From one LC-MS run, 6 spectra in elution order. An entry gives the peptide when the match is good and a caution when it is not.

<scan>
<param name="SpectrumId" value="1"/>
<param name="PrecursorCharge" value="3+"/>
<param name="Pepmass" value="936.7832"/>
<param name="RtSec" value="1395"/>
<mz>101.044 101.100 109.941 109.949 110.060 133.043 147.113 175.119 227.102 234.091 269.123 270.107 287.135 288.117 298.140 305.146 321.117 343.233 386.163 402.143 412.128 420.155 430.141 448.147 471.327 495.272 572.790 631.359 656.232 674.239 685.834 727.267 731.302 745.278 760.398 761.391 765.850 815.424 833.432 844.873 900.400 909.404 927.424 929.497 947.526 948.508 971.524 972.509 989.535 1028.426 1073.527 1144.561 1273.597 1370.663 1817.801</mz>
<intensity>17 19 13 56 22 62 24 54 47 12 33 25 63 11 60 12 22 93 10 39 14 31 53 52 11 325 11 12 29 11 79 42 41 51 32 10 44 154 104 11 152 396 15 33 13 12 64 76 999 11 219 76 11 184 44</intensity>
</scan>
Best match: none found

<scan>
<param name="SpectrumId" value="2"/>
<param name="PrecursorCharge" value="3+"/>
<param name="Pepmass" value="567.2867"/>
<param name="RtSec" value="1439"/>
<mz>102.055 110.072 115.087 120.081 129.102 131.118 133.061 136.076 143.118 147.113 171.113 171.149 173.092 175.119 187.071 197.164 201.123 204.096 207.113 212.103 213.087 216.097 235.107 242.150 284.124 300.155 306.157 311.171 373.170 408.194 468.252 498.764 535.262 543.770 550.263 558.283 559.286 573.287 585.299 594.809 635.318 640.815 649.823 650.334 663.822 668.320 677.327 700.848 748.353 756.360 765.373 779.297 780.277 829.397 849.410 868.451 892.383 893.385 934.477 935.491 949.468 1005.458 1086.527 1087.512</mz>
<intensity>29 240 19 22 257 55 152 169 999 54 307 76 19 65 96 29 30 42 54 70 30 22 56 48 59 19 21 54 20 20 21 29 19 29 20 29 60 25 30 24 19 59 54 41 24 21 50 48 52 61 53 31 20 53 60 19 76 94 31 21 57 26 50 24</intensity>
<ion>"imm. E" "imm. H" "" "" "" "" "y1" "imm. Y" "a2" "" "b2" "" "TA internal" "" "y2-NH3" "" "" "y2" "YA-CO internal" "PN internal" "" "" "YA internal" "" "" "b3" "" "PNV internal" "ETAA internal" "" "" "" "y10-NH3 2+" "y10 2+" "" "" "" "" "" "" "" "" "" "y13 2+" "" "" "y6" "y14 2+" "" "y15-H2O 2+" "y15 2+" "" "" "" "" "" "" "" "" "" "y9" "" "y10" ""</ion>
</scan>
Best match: AVETAAAHGSKPNVYAN (high)
Molecular formula: C73H114N22O25
Explained intensity: 61%
Peptide ends: one end was not made by the enzyme

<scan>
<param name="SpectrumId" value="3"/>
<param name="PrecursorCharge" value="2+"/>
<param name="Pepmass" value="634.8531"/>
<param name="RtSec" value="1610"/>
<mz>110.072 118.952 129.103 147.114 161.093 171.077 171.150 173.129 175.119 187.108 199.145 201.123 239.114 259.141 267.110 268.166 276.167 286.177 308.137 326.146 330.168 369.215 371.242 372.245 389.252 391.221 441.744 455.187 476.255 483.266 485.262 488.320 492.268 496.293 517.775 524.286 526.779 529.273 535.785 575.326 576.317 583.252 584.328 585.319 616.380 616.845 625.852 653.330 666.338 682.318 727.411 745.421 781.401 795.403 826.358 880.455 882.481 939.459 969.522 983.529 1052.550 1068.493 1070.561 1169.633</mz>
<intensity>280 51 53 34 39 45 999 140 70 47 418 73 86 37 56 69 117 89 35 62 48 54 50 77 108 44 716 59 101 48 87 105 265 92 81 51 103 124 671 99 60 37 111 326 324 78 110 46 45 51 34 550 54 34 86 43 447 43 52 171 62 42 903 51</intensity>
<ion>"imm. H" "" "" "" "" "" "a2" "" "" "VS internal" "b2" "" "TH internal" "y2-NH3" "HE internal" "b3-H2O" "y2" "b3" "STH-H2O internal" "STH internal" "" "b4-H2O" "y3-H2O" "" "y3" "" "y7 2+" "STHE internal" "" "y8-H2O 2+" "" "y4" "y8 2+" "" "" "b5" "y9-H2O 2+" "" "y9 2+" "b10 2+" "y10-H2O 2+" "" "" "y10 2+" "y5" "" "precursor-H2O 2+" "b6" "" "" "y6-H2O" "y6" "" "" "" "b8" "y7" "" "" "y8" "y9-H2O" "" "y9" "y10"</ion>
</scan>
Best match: VVSTHEQVLRT (high)
Molecular formula: C54H93N17O18
Explained intensity: 81%
Peptide ends: one end was not made by the enzyme

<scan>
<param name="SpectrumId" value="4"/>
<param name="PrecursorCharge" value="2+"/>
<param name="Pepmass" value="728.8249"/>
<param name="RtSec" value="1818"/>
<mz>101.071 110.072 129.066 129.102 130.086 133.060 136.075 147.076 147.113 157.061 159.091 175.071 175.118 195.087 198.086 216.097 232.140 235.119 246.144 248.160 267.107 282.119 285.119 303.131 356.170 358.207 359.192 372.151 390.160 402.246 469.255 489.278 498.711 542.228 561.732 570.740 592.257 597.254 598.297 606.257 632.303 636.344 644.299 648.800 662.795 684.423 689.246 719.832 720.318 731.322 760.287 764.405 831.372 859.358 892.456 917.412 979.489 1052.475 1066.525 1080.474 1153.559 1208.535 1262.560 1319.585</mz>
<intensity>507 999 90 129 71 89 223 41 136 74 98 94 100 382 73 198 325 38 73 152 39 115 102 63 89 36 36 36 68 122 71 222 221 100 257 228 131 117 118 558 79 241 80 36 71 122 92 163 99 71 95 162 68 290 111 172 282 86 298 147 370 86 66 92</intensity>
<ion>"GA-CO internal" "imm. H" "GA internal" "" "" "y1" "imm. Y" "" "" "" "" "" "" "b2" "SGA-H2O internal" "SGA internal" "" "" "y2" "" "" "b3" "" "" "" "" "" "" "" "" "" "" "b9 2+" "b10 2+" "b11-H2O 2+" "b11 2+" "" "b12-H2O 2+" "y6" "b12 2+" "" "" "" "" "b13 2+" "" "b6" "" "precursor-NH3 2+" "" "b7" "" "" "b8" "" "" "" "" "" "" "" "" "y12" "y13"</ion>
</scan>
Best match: HGSYEDAVHSGALN (high)
Molecular formula: C61H89N19O23
Explained intensity: 52%
Peptide ends: one end was not made by the enzyme

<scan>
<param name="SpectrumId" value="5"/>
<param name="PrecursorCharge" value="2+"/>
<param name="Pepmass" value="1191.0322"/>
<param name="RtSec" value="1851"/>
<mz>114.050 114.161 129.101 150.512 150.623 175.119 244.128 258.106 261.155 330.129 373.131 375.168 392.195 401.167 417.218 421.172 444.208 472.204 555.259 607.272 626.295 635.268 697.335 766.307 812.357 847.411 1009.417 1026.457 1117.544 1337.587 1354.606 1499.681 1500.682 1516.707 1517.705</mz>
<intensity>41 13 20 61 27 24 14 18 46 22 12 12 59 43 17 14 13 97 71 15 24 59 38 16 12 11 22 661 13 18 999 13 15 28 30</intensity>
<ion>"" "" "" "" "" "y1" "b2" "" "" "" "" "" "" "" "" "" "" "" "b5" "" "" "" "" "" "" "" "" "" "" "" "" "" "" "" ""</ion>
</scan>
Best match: KDSHSSSERFLEQSHSSM(ox)ER at M+1 (very low)

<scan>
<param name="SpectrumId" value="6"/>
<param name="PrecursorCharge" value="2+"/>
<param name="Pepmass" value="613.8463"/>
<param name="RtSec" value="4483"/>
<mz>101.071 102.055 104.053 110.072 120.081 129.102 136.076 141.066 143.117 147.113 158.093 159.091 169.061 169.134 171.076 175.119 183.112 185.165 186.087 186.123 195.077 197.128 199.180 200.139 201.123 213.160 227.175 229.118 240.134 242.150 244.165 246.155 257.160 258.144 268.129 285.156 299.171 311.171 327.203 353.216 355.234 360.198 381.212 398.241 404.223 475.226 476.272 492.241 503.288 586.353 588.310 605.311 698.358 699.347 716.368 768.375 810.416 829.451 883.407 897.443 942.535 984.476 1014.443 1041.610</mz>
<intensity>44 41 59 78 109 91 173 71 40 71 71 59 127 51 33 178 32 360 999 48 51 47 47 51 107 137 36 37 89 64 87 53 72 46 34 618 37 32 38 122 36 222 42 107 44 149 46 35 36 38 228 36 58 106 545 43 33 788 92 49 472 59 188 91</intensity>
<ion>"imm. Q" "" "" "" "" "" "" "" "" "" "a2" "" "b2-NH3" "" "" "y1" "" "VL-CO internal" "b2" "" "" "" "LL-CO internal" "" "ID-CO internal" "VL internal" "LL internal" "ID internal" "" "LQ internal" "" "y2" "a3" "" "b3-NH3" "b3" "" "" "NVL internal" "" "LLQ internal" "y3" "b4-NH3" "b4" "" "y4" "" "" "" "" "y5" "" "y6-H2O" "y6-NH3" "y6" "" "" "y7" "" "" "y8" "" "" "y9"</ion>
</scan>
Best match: ANVLLQIDNAR (medium); or ANVILQIDNAR (very low)

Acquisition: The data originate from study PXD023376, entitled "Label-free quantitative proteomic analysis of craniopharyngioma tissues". The sample is from Homo sapiens. Frozen tumor tissue digested with trypsin; label-free nanoLC-MS/MS on Ultimate 3000 RSLC with EASY-Spray C18 50 cm column coupled to Q Exactive Plus, data-dependent top-15 HCD acquisition. Experimental condition: material: tumor tissue; clinical group: papillary craniopharyngioma. enzyme=trypsin. Which instrument and fragmentation? Q Exactive Plus and HCD.